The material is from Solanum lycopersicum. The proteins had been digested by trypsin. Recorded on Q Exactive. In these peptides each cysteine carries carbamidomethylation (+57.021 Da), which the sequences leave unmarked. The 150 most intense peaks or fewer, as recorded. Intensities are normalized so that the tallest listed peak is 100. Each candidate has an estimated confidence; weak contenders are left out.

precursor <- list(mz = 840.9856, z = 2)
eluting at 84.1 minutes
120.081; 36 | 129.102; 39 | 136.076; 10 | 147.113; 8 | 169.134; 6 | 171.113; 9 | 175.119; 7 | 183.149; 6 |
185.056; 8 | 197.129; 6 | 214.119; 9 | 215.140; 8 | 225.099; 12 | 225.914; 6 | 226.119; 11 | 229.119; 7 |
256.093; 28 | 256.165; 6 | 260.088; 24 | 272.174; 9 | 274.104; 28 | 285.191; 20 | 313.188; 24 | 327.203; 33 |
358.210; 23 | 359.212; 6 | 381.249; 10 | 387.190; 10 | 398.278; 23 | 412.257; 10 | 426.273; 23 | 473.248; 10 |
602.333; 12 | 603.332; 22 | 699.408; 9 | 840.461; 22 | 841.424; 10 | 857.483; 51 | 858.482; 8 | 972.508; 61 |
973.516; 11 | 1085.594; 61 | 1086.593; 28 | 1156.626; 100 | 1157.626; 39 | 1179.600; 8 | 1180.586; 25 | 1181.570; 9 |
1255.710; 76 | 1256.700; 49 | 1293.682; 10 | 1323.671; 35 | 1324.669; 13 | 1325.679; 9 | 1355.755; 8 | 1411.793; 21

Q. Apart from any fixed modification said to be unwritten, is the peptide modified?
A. No, there is none to report.

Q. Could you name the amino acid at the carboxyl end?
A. Arginine, written R.

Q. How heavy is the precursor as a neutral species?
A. 1679.957 Da [(m/z − 1.00728) × 2].

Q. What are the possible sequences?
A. IGVGVVAIDGTILSNPR (99%)

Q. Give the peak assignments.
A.
m/z 171.113: b2
m/z 175.119: y1
m/z 197.129: internal TI-18
m/z 214.119: internal GVG
m/z 215.140: internal TI
m/z 229.119: internal ID
m/z 256.093: internal DGT-18
m/z 256.165: internal VGV
m/z 272.174: y2
m/z 274.104: internal DGT
m/z 313.188: internal GVGV
m/z 327.203: b4
m/z 387.190: internal IDGT
m/z 398.278: a5
m/z 426.273: b5
m/z 473.248: y4
m/z 699.408: y6
m/z 857.483: y8
m/z 858.482: y8 13C
m/z 972.508: y9
m/z 973.516: y9 13C
m/z 1085.594: y10
m/z 1086.593: y10 13C
m/z 1156.626: y11
m/z 1157.626: y11 13C
m/z 1255.710: y12
m/z 1411.793: y14

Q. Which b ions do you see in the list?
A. b2, b4 and b5.

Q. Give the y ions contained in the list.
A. y1, y2, y4, y6, y8, y9, y10, y11, y12 and y14.

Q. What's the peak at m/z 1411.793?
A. At m/z 1411.793: y14, corresponding to the last 14 residues (GVVAIDGTILSNPR), charge 1+.

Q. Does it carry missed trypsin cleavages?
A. Zero.